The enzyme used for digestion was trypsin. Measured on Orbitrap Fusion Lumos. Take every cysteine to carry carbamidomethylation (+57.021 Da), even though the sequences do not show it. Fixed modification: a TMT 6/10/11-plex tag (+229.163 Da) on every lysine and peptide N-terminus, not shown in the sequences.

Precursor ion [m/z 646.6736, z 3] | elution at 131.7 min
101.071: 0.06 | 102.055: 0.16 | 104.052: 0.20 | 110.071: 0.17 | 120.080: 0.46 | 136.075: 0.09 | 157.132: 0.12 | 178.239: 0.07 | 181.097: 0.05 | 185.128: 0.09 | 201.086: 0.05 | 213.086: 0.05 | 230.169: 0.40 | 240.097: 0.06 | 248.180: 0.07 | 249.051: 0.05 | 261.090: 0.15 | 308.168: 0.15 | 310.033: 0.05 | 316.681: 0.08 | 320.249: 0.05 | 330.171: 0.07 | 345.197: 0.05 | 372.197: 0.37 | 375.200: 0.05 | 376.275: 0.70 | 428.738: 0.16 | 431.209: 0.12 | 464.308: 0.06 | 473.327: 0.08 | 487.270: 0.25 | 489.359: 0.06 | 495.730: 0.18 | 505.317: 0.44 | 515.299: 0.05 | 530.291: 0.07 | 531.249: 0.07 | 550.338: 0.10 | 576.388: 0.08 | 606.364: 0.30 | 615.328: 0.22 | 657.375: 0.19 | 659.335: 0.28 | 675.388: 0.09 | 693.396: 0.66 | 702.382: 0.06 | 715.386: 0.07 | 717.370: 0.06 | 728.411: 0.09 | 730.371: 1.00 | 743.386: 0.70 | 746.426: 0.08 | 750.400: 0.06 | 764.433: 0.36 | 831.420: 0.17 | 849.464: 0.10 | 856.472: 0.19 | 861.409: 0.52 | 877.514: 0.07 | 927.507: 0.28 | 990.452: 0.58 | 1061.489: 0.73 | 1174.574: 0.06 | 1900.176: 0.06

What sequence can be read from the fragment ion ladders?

Precursor at m/z 646.6736 and 3+, hence neutral mass 1936.999 Da.

For the y series, read from the C-terminus and start from water plus a proton (19.018):
y1 376.275: +357.257 = K(+229.16)
y2 505.317: +129.042 = E
y3 606.364: +101.047 = T
y4 693.396: +87.032 = S
y5 764.433: +71.037 = A
y6 877.514: +113.081 = L/I
Remainder from the last y ion to MH+: 1060.49 = a gap that this step does not resolve

b-ion series, N-terminus onward, starting at 1.007 (a proton):
b2 530.291: +529.284 = a mass that would fit H + Y, or N + W, after taking off the terminal +229.16
b3 659.335: +129.044 = E
b4 730.371: +71.036 = A
b5 861.409: +131.038 = M
b6 990.452: +129.043 = E
b7 1061.489: +71.037 = A
b8 1174.574: +113.085 = L/I

Together the steps give <gap 529.284>EAMEALASTEK, with each open stretch written as its mass. Any L could be I.

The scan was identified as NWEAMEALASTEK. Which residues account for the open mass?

The gap of 529.284 is (tmt)-NW, calculated 529.285.
Peptide mass: 1936.997 Da (calculated).

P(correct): 99%
Peak labels: 730.37 b4 | 1061.49 b7 | 376.28 y1 | 693.40 y4 | 990.45 b6 | 861.41 b5 | 505.32 y2 | 230.17 tag ion | 764.43 y5 | 606.36 y3 | 659.34 b3 | 104.05 M immonium | 102.06 E immonium | 261.09 internal ME | 157.13 internal AL-CO | 675.39 y4-H2O | 185.13 internal AL | 746.43 y5-H2O | 877.51 y6 | 530.29 b2 | 1174.57 b8 | 201.09 internal EA